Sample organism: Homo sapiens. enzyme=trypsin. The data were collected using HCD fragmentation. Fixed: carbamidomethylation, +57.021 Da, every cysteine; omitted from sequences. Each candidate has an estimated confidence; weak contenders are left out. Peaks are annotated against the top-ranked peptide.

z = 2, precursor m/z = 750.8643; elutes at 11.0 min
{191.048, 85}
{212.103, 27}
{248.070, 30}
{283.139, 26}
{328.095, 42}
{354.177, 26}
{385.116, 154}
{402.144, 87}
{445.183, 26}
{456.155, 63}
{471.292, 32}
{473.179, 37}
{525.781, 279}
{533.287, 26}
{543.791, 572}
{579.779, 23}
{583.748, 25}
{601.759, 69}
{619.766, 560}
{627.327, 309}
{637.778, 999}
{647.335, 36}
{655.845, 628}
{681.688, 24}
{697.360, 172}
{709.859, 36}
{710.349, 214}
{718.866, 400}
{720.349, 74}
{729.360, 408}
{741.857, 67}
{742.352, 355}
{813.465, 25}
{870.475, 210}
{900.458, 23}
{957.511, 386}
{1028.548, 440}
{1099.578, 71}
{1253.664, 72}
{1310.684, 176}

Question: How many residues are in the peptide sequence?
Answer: The peptide is 15 residues long.

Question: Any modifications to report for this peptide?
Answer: Yep: carbamylation on the N-terminus and oxidation on M1.

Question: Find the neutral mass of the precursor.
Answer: M = (m/z − 1.00728) × 2 = 1499.714 Da.

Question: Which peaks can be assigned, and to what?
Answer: y14^2 = 655.845, y10 = 1028.548, precursor-CH4SO^2 = 718.866, y9 = 957.511, precursor-NH3^2 = 742.352, y13^2 = 627.327, y8 = 870.475, y14 = 1310.684, b4 = 402.144, b1 = 191.048, y13 = 1253.664, y11 = 1099.578, precursor-H2O^2 = 741.857, b5 = 473.179, y14-NH3^2 = 647.335, y4 = 471.292, b2 = 248.070, internal-PN = 212.103, a5 = 445.183, internal-GPGA = 283.139, y7 = 813.465

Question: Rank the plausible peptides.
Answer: [Carbamyl]-M[Oxidation]GPGAASGGERPNLK
Chance of being right: 99%